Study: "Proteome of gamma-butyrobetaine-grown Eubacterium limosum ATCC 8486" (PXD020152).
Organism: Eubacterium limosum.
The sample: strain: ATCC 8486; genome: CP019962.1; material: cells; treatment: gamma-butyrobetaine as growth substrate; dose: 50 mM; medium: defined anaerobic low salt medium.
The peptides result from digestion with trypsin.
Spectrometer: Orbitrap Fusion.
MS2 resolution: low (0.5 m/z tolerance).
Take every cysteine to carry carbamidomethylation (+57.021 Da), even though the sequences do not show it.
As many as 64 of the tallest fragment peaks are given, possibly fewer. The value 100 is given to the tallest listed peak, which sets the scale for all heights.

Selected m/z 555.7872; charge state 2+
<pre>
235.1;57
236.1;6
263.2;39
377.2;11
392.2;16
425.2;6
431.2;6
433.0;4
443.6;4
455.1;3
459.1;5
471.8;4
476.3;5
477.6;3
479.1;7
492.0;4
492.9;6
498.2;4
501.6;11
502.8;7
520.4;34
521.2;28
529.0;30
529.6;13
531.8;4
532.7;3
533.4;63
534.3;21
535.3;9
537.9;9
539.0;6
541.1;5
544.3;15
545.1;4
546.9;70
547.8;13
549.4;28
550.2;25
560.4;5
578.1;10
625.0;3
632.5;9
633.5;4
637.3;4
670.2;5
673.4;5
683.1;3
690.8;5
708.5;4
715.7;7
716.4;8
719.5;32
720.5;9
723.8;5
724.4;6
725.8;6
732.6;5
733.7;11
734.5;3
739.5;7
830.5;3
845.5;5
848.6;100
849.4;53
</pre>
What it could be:
1. YVESVGVETK: high
PTMs: none
Error: -0.5 ppm
Intensity explained: 56%
Backbone bonds with an ion: 6 of 9
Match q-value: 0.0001
Observed mass: 1109.560 Da
Order taken from the database: Y1-V2, E8-K10
Marked peaks: y(8) (848.6); parent-H2O^2 (546.9); y(5) (533.4); a(2) (235.1); y(8) isotope (849.4); b(2) (263.2); y(7) (719.5); y(5) isotope (534.3); b(3) (392.2); y(3) (377.2); y(6) (632.5); y(7) isotope (720.5); b(7)-H2O (716.4); y(4) (476.3); b(5)-H2O (560.4); b(8)-H2O (845.5); y(6) isotope (633.5); y(8)-H2O (830.5)